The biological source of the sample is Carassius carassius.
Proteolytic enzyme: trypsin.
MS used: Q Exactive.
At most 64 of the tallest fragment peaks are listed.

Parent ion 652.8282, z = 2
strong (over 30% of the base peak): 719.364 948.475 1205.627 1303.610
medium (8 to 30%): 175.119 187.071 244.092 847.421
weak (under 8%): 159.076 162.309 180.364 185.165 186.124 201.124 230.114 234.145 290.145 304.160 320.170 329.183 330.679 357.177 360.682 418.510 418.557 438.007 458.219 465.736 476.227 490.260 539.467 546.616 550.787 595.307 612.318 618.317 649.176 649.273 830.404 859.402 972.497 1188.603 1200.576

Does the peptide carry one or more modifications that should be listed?
Nope.

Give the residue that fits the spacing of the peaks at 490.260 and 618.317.
The gap equals 128.057 and corresponds to glutamine (Q), which has a residue mass of 128.059.

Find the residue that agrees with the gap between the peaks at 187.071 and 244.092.
Here the gap is 57.021, a match for glycine (G) with its residue mass of 57.021.

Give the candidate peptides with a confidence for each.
{"DAGLTQTQSLDR": 0.99}

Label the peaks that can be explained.
ion	m/z
y8	948.475
y6	719.364
b3	244.092
y7	847.421
y1	175.119
b2	187.071
y7-NH3	830.404
y4	490.260
y5	618.317
y8-H2O++	465.736
y10-H2O++	550.787
a2	159.076
y11++	595.307
a4	329.183
y2	290.145
b5	458.219
b4	357.177
int. TQ	230.114
int. SL	201.124